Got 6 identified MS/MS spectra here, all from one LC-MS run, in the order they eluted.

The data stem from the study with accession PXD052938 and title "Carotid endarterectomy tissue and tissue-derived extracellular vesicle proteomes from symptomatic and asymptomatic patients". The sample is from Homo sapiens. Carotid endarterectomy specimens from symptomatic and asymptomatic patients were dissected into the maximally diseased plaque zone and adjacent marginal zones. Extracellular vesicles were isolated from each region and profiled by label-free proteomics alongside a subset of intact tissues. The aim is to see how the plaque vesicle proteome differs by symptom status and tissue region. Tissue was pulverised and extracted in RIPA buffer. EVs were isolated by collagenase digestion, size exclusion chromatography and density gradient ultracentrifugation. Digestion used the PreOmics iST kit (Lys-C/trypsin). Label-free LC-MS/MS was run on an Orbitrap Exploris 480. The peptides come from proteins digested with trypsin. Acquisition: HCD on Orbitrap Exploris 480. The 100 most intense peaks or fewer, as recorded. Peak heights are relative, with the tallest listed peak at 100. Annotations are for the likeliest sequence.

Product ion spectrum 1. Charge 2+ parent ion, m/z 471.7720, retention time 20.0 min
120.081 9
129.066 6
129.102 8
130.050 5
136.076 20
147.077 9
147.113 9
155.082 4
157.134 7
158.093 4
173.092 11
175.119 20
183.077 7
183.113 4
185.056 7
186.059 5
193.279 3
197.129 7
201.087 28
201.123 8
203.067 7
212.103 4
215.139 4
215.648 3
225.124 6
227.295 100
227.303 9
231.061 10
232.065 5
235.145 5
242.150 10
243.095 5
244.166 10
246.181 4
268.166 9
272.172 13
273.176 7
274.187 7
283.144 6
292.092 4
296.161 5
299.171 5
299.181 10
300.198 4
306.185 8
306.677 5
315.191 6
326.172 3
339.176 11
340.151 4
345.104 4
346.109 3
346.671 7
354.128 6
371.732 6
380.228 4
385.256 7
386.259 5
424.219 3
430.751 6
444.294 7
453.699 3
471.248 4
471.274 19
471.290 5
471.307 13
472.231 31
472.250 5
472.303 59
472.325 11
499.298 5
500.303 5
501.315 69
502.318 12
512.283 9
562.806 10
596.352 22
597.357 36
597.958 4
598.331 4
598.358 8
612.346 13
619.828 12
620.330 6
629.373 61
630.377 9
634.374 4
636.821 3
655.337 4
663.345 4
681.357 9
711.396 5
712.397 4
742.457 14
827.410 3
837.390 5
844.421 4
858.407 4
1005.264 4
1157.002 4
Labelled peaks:
y1 +R	175.12
y2 +V	274.19
y4 +GI	444.29
y5 +G	501.32
y6 +Q	629.37
y6++	315.19
y7 +I	742.46
y7++	371.73
b2 +EA	201.09
y1-NH3	158.09
y6-NH3	612.35
y6-NH3++	306.68
b2-H2O	183.08
b3-H2O	296.16
b4-H2O	424.22
a2	173.09
int. IQG	299.17
y5 isotope	502.32
y6 isotope	630.38
Ranking: {"EAIQGGIVR": "high, 99%"}
Molecular formula: C40H71N13O13; Theoretical neutral mass: 941.5294 Da; Backbone bonds with an ion: 6 of 8

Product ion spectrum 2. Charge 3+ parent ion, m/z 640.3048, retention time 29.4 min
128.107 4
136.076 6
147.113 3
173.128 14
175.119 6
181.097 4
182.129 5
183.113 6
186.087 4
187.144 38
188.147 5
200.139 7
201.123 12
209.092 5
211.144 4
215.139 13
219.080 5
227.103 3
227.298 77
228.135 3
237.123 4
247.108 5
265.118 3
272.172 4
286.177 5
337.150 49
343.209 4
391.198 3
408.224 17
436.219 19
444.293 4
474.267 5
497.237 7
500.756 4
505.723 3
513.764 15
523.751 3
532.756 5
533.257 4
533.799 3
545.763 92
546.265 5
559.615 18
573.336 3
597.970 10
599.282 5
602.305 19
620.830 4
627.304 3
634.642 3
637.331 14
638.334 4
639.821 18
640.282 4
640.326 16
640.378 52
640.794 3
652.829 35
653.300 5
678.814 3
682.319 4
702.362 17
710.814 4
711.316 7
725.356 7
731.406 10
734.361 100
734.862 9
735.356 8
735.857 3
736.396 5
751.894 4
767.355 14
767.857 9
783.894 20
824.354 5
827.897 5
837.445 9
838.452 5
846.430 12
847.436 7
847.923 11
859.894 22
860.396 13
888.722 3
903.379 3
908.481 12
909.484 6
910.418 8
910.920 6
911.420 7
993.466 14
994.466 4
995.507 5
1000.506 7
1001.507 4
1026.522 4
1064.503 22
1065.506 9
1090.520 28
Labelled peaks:
y1 +R	175.12
y2 +P	272.17
y3 +A	343.21
y5 +M[Oxidation]H	627.30
y7 +EM[Oxidation]	903.38
y11++	653.30
y12++ +D	710.81
y13++ +L	767.36
y15++ +GQ	859.89
y16++ +T	910.42
b2 +VT	201.12
y12-CH4SO++	678.81
y13-CH4SO++	735.36
y15-CH4SO++	827.90
b2-H2O	183.11
a2	173.13
y12++ isotope	711.32
y13-CH4SO++ isotope	735.86
y13++ isotope	767.86
y15++ isotope	860.40
y16++ isotope	910.92
y16++ 2nd isotope	911.42
Ranking: {"VTGQLDTSTLEM[Oxidation]M[Oxidation]HAPR": "fairly high, 90%"}
Molecular formula: C78H131N23O29S2; Theoretical neutral mass: 1917.8924 Da; Backbone bonds with an ion: 10 of 16

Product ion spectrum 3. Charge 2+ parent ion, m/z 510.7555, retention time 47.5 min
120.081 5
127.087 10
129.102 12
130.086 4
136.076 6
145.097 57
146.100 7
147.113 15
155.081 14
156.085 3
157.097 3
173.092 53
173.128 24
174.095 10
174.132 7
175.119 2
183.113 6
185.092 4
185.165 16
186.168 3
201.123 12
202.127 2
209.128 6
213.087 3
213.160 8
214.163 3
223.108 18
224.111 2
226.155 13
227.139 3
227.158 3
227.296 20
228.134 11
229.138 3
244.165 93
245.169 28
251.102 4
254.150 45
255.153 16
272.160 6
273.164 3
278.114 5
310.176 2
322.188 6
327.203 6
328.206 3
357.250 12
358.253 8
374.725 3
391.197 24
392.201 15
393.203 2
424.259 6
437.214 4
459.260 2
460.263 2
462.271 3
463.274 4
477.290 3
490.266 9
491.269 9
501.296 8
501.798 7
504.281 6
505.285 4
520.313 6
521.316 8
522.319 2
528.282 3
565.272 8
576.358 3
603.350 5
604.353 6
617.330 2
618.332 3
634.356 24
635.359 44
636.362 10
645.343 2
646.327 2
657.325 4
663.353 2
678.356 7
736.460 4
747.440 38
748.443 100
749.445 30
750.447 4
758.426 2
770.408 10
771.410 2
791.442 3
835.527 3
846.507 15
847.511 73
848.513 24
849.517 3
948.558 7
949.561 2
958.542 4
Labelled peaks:
y1 +K	147.11
y2 +Y	310.18
y4 +AF	528.28
y5 +E	657.33
y6 +L	770.41
b2 +SY	251.10
y1-H2O	129.10
y1-NH3	130.09
a2	223.11
F immonium	120.08
Y immonium	136.08
a2 isotope	224.11
y6 isotope	771.41
Ranking: {"SYLEAFYK": "fairly high, 90%"}
Molecular formula: C50H69N9O14; Theoretical neutral mass: 1019.4964 Da; Backbone bonds with an ion: 5 of 7
Probably mixed in: ATVLNYLPK, 2+, precursor 509.80. Ions: b2 173.09, y2 244.17, b3 272.16, y3 357.25, y4 520.31, y5 634.36, y6 747.44, y7 846.51

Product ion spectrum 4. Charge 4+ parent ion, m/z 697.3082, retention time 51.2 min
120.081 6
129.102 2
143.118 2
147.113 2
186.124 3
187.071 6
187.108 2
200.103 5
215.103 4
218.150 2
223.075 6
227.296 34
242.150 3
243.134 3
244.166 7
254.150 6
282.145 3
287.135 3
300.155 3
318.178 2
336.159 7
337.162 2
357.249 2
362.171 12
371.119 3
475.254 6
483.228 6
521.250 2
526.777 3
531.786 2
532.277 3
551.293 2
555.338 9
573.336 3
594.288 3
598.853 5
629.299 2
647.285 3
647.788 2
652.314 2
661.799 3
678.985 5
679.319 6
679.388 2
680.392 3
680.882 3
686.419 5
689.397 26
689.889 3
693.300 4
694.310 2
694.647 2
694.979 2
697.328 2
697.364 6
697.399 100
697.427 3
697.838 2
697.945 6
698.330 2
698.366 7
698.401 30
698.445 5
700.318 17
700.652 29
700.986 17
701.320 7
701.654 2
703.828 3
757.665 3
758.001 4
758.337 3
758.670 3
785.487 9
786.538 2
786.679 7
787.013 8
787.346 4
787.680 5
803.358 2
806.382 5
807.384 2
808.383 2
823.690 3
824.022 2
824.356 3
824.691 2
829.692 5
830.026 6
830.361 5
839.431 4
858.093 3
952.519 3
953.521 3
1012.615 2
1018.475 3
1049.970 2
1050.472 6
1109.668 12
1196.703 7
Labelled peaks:
y4	521.25
y6 +GD	693.30
y7 +L	806.38
y18++	1049.97
y18+++	700.32
y20+++ +GD	757.67
y21+++ +S	786.68
y22+++ +E	829.69
b2 +EG	187.07
b3 +I	300.16
y6-CH4SO	629.30
b3-H2O	282.15
F immonium	120.08
y6 isotope	694.31
y18+++ isotope	700.65
y18+++ 2nd isotope	700.99
y18+++ 3rd isotope	701.32
y20+++ isotope	758.00
y20+++ 2nd isotope	758.34
y20+++ 3rd isotope	758.67
y21+++ isotope	787.01
y21+++ 2nd isotope	787.35
y21+++ 3rd isotope	787.68
y7 isotope	807.38
y7 2nd isotope	808.38
y22+++ isotope	830.03
y22+++ 2nd isotope	830.36
Ranking: {"EGIESGDPGTDDGRFYFHLGDAM[Oxidation]QR": "fairly high, 90%"}
Molecular formula: C118H172N34O43S; Theoretical neutral mass: 2785.2038 Da; Backbone bonds with an ion: 8 of 24

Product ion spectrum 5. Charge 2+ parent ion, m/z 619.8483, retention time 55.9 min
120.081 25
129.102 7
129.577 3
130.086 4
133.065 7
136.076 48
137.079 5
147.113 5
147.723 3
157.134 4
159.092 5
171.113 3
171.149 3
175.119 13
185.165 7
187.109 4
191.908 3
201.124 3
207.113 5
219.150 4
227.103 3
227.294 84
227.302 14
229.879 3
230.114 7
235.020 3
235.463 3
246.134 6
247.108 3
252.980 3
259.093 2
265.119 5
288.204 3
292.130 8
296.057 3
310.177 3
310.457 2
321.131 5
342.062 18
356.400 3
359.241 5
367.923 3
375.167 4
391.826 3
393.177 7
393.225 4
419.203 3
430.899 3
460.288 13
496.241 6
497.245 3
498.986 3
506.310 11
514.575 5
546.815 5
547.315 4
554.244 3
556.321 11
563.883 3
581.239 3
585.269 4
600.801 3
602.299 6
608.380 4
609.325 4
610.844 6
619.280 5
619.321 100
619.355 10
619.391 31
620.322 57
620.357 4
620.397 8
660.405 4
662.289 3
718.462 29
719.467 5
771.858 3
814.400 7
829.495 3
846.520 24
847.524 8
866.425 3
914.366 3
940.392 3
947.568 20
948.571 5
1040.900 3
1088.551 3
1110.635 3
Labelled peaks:
y1 +R	175.12
y3 +LA	359.24
y4 +F	506.31
y6 +VI	718.46
y7 +Q	846.52
y8 +T	947.57
y9 +Y	1110.64
b3 +GAY	292.13
b4 +T	393.18
y7-NH3	829.50
y9-H2O++	546.82
b4-H2O	375.17
b6-H2O	602.30
prec-H2O++	610.84
F immonium	120.08
Y immonium	136.08
Y immonium isotope	137.08
y9-H2O++ isotope	547.32
y6 isotope	719.47
y7 isotope	847.52
y8 isotope	948.57
Ranking: {"GAYTQVIFLAR": "high, 99%"}
Molecular formula: C58H91N15O15; Theoretical neutral mass: 1237.6819 Da; Backbone bonds with an ion: 7 of 10

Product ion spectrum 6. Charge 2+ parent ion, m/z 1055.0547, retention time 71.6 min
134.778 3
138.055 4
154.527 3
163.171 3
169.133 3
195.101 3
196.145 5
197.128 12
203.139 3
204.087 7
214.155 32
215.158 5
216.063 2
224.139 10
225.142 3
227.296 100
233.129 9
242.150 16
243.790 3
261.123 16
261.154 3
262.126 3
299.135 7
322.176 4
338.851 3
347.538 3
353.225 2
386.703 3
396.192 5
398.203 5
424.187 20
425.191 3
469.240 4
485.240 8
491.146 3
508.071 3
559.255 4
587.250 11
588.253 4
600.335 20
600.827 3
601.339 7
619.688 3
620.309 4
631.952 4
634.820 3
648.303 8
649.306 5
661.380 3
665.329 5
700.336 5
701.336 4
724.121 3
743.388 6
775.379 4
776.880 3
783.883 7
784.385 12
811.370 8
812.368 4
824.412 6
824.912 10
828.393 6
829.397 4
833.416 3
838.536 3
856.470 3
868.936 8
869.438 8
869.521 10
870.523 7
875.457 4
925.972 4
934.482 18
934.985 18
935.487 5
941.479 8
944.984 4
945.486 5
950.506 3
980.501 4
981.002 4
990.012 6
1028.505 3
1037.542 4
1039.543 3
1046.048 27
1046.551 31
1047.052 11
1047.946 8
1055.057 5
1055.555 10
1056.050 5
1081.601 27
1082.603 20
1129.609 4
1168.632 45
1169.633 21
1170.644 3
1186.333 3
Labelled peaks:
y2 +AI	203.14
y6	600.34
y8 +RI	869.52
y10 +PD	1081.60
y11 +S	1168.63
y16++	934.48
b2 +QL	242.15
b5 +PYY	665.33
b6 +Y	828.39
b7 +L	941.48
b8 +S	1028.51
y16-NH3++	925.97
b2-H2O	224.14
b3-NH3	322.18
b4-NH3	485.24
b5-NH3	648.30
b6-NH3	811.37
b16-H2O++	944.98
b17-H2O++	980.50
a2	214.16
prec-H2O++	1046.05
prec++	1055.06
int. PY-CO	233.13
int. PY	261.12
int. PNS	299.14
int. PNSV	398.20
int. PYY	424.19
int. PNSVA	469.24
int. PYYY	587.25
int. PYYYL	700.34
a2 isotope	215.16
b2-H2O isotope	225.14
int. PY isotope	262.13
int. PYY isotope	425.19
int. PYYY isotope	588.25
y6 isotope	601.34
b5-NH3 isotope	649.31
int. PYYYL isotope	701.34
b6-NH3 isotope	812.37
b6 isotope	829.40
y8 isotope	870.52
y16++ isotope	934.99
y16++ 2nd isotope	935.49
b16-H2O++ isotope	945.49
b17-H2O++ isotope	981.00
prec-H2O++ isotope	1046.55
prec-H2O++ 2nd isotope	1047.05
prec++ isotope	1055.56
prec++ 2nd isotope	1056.05
y10 isotope	1082.60
y11 isotope	1169.63
y11 2nd isotope	1170.64
Ranking: {"QLPYYYLSPDRIPNSVAI": "fairly high, 90%"}
Molecular formula: C99H149N23O28; Theoretical neutral mass: 2108.0942 Da; Backbone bonds with an ion: 8 of 17